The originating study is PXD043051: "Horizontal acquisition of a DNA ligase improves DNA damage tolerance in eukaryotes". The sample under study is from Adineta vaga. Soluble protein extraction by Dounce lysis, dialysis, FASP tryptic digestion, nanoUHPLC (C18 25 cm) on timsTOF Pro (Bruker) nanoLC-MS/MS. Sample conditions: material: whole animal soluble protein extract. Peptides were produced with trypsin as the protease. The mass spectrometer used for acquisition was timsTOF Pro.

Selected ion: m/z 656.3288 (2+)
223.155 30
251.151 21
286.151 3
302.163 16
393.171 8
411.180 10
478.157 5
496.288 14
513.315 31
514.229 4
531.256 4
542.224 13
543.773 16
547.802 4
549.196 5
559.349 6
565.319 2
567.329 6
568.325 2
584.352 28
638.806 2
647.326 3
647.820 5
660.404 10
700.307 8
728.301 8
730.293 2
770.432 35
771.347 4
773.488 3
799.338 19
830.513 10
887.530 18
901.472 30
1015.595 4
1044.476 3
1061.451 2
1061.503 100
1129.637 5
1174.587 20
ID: HIC[Carbamidomethyl]MWAPIQR
Estimated probability: 99%
Next best: nothing close
Elemental formula: C58H90N18O13S2 | Monoisotopic mass: 1310.6376 Da | Precursor mass error: +4.1 ppm | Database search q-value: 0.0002 | Order not fixed by the main ion series: P7-R10
Fragment matches: 223.155 [a2], 251.151 [b2], 286.151 [y2-NH3], 393.171 [b3-H2O], 411.180 [b3], 478.157 [internal C[Carbamidomethyl]MW], 496.288 [y4-NH3], 513.315 [y4], 514.229 [a4], 531.256 [y8 2+], 542.224 [b4], 549.196 [internal C[Carbamidomethyl]MWA], 567.329 [y5-NH3], 584.352 [y5], 647.326 [precursor-H2O 2+], 647.820 [precursor-NH3 2+], 700.307 [a5], 728.301 [b5], 770.432 [y6], 771.347 [a6], 799.338 [b6], 901.472 [y7], 1044.476 [y8-NH3], 1061.503 [y8], 1174.587 [y9]